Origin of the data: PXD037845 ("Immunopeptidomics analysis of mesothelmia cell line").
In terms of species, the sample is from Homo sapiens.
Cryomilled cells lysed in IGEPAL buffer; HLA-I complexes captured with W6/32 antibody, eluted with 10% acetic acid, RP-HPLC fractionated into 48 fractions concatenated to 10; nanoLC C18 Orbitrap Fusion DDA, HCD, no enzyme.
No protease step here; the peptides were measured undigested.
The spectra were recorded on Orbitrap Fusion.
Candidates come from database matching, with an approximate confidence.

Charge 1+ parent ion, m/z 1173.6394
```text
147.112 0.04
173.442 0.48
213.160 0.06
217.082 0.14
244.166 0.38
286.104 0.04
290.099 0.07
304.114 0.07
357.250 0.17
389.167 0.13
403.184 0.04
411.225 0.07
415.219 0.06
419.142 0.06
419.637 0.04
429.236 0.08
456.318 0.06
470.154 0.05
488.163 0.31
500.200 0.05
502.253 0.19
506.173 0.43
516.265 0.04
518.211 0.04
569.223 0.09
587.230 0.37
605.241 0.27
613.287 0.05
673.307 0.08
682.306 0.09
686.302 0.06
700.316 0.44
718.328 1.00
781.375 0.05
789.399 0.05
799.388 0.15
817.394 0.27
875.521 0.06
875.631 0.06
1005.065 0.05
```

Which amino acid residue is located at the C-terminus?
K, that is, lysine.

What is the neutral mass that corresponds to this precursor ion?
Result 1172.632 Da; calc: (m/z − 1.00728) × 1.

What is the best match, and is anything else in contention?
1. LVSESSDVLPK | firm, 99%

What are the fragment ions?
[(718.328, "b7"), (700.316, "b7-H2O"), (244.166, "y2"), (817.394, "b8"), (357.250, "y3"), (799.388, "b8-H2O"), (217.082, "internal-SE"), (389.167, "internal-SSDV"), (429.236, "b4"), (304.114, "internal-SES"), (290.099, "internal-SSD"), (213.160, "b2"), (456.318, "y4"), (415.219, "internal-SDVL"), (419.142, "internal-ESSD"), (789.399, "a8"), (403.184, "internal-VSES"), (147.112, "y1"), (516.265, "b5"), (286.104, "internal-SES-H2O")]

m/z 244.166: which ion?
m/z 244.166 is identified as y2, representing the last 2 residues (PK), charge 1+.